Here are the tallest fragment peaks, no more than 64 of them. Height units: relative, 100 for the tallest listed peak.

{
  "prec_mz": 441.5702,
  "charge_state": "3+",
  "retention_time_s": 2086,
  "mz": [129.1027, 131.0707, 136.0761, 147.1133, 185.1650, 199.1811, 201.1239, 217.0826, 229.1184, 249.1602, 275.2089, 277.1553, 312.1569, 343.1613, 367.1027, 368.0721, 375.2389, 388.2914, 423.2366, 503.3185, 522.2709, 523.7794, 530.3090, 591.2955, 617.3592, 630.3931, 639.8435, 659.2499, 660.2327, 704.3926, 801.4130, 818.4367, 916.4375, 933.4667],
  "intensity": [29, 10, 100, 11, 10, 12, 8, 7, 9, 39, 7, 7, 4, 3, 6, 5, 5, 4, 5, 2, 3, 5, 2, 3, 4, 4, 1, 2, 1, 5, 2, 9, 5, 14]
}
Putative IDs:
* YLLDNSNDIKK (prob. 0.99)
Modifications: none
Chemical formula: C58H95N15O20
Theoretical neutral mass: 1321.6878 Da
Precursor error: +0.7 ppm
Explained intensity: 77%
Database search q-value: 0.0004
Organism: Plasmodium falciparum
Measured neutral mass: 1321.689 Da
Marked peaks:
147.11  y1
275.21  y2
388.29  y3
503.32  y4
617.36  y5
704.39  y6
818.44  y7
933.47  y8
523.78  y9++
277.16  b2
129.10  y1-H2O
801.41  y7-NH3
916.44  y8-NH3
249.16  a2
201.12  internal LD-CO
229.12  internal LD
343.16  internal LDN
136.08  imm(Y)

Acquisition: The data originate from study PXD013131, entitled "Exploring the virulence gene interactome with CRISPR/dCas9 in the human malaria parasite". Organism of origin: Plasmodium falciparum 3D7. Recorded for this sample: strain: 3D7. The digesting enzyme was trypsin. Which instrument and fragmentation? Q Exactive HF-X and HCD.